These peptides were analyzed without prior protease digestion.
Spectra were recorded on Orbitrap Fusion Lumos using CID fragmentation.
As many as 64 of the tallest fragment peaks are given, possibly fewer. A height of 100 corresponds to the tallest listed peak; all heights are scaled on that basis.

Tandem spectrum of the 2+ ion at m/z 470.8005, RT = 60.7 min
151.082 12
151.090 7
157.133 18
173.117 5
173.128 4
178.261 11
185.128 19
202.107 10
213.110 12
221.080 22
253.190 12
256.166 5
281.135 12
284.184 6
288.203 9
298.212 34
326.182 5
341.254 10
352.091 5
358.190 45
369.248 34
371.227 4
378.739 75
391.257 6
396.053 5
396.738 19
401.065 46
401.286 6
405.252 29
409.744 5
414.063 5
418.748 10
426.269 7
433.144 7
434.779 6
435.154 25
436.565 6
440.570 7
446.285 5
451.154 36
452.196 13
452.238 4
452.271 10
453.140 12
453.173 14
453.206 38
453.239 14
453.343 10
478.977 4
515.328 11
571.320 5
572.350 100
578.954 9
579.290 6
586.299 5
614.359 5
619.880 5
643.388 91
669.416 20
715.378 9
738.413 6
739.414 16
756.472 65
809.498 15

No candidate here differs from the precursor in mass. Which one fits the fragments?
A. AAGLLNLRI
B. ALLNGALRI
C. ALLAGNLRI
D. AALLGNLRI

Candidate C: ALLAGNLRI. The counts of b and y ions that match are 6 for A, 9 for B, 13 for C and 9 for D.

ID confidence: 0.99
Peak identities:
572.350,y5
643.388,y6
378.739,y7^2+
756.472,y7
298.212,b3
369.248,b4
405.252,b8^2+
396.738,b8-NH3^2+
185.128,b2
157.133,a2
809.498,b8
515.328,y4
341.254,a4
288.203,y2
426.269,b5
401.286,y3